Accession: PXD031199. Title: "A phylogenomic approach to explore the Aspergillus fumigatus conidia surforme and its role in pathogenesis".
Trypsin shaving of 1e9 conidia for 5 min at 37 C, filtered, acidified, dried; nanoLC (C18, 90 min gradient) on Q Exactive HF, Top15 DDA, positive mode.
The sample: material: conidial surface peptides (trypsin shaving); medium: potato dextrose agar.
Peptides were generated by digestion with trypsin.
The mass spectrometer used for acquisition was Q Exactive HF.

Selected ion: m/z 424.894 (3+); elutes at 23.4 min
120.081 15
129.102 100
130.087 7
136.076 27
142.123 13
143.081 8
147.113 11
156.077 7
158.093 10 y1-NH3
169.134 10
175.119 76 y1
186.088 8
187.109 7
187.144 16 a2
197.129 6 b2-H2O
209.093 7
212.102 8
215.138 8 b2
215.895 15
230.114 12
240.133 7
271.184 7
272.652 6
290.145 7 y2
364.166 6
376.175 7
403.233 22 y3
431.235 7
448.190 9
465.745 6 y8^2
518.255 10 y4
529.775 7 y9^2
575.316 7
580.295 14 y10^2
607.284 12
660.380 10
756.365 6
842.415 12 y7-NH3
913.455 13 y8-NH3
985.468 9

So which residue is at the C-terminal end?
It is arginine (R).

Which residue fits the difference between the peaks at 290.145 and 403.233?
The spacing comes out at 113.088. That corresponds to leucine or isoleucine (L/I), residue mass 113.084.

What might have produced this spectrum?
- ITQAGQRDLDR	high, 99%

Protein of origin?
40S ribosomal protein S19 (Aud_010482, A0A8H3NDA7, Aspergillus udagawae), residues 124 to 134; number of other genes with the same peptide: 2.

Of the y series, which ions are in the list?
y1, y2, y3, y4, y8, y9 and y10.

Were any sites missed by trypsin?
Total missed: 1 (after R7).